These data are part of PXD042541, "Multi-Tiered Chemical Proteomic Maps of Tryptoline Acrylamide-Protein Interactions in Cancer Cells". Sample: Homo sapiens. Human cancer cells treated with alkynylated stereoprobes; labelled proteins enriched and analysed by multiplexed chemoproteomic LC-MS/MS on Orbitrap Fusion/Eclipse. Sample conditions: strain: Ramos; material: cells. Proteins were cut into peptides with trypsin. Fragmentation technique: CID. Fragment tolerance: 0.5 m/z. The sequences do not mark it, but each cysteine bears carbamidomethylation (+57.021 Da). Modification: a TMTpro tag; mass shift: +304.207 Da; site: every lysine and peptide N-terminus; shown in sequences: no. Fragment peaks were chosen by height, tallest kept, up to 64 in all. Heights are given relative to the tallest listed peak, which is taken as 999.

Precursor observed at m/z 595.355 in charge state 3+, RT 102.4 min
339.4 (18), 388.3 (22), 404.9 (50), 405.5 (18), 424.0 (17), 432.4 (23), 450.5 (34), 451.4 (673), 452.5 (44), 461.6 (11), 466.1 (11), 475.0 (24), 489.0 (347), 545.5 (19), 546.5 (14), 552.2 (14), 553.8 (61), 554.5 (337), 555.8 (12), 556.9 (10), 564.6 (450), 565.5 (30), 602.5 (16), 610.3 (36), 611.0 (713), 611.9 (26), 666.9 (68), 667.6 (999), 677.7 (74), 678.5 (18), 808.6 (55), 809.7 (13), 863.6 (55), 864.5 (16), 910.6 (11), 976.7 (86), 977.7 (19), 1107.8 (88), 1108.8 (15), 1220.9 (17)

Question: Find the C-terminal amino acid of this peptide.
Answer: Residue: lysine (K).

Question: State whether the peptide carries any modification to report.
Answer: No reportable modification.

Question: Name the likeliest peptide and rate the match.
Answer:
1) FLLGDGSPEIK, 0.90

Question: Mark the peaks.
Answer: 451.4 (y1), 564.6 (y2), 553.8 (y8++), 610.3 (y9++), 666.9 (y10++), 976.7 (b7-H2O), 489.0 (b7-H2O++), 977.7 (b7-H2O isotope)